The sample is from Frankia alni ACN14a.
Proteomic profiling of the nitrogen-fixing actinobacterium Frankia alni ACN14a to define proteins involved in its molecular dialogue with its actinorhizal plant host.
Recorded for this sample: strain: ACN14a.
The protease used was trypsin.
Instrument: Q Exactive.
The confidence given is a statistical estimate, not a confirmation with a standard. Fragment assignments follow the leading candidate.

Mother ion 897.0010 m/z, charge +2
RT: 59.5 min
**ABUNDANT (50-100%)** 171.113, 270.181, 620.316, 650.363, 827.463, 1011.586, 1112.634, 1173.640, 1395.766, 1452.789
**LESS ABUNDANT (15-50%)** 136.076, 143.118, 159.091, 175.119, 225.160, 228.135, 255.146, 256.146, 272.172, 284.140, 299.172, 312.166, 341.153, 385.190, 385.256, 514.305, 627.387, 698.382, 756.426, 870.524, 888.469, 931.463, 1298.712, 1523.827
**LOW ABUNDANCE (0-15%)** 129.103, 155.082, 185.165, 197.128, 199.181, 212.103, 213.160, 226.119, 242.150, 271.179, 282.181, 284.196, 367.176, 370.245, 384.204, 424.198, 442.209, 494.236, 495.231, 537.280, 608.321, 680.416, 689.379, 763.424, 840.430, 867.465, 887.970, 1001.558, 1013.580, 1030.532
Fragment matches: 143.118 a2, 155.082 GP internal, 159.091 imm(W), 171.113 b2, 175.119 y1, 226.119 AGP internal, 228.135 VAG internal, 242.150 AVA internal, 255.146 y2-NH3, 256.146 PW-CO internal, 270.181 b3, 272.172 y2, 284.140 PW internal, 299.172 AVAG internal, 367.176 PWT-H2O internal, 385.190 PWT internal, 385.256 y3, 442.209 GPWT internal, 627.387 y5, 689.379 y12-H2O^2, 698.382 y12^2, 756.426 y6, 827.463 y7, 1011.586 y9, 1112.634 y10, 1298.712 y11, 1395.766 y12, 1452.789 y13, 1523.827 y14
Best candidate: VAVAGPWTLAAEIELPR
Certainty: 99%
Molecular formula: C83H133N21O23
Monoisotopic mass: 1791.9883 Da
Mass error: -0.5 ppm
Bond coverage: 13 of 16
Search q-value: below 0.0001
Protein: Uncharacterized protein (FRAAL5860, Q0RDH7)
Position in protein: 113-129